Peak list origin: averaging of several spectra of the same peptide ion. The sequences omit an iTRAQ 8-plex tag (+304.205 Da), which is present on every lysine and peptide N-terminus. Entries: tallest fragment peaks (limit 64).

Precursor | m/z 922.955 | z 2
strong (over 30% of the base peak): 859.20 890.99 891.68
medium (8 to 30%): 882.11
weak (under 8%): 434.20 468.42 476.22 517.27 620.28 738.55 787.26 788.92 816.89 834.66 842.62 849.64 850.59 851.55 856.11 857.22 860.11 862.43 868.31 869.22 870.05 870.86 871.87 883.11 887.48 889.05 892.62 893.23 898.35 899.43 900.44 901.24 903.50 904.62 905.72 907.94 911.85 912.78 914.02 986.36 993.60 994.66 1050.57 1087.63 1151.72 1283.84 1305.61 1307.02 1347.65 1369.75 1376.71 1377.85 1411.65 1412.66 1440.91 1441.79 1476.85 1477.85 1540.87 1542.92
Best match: EM(ox)LTGAALM(ox)DEATR
Reliability: 0.90
Other contenders: n/a
PTMs: oxidation on M2 and oxidation on M9 | Elemental formula: C68[13C]7H129N20[15N]O28S2 | Monoisotopic mass: 1843.8963 Da | Explained intensity: 4% | Protein's organism: Arabidopsis thaliana
Matched peaks: 434.20 is b1, 476.22 is y4, 851.55 is y7, 914.02 is p-H2O^2, 1050.57 is y10

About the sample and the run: Material from Arabidopsis thaliana was analysed. MS2 fragmentation method: CID. Expect fragment mass errors of up to 0.5 m/z.